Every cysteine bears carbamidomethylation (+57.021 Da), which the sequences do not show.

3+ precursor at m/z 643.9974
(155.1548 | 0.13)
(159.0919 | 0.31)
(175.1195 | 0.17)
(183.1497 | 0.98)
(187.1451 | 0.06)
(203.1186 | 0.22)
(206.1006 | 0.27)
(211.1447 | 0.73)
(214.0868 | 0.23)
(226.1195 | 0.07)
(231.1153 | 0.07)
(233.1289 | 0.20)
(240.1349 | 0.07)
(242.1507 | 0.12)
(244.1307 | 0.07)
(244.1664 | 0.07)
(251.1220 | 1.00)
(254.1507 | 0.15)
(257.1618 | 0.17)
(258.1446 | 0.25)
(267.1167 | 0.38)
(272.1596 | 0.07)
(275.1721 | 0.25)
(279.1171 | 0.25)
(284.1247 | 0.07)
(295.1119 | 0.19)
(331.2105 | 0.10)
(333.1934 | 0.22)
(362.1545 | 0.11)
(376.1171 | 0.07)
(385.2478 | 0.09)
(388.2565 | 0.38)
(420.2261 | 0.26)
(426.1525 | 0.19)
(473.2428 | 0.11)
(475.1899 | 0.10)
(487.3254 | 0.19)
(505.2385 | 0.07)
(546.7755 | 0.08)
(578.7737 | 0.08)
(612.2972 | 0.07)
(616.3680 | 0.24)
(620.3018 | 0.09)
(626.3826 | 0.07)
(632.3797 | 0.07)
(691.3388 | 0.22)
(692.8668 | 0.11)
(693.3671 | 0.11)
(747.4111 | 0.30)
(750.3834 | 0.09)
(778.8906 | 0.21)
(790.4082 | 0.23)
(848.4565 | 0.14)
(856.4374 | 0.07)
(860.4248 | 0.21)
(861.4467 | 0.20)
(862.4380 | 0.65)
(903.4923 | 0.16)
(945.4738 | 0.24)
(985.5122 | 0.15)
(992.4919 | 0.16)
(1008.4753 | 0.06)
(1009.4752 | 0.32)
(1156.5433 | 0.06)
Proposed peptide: (+26)-IAYGDGVDKHTDLVSWK
Posterior probability: 0.80
Observed mass: 1928.970 Da
What each peak is:
- a2, 183.1497
- b2, 211.1447
- Imm-W, 159.0919
- y6, 747.4111
- y3, 420.2261
- b9, 945.4738
- y2, 333.1934
- y15(2+), 860.4248
- y14(2+), 778.8906
- y8, 985.5122
- y7, 848.4565
- b9(2+), 473.2428
- y12(2+) isotope, 693.3671
- y12(2+), 692.8668
- y13(2+), 750.3834
- y5, 632.3797

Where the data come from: Source species: Bombyx mori. Conditions of this sample: material: whole animal; time: pupa, day 3 post-pupation; stage: pupa. The protein sample was treated with trypsin for digestion. Data were collected with HCD fragmentation on Orbitrap Exploris 480.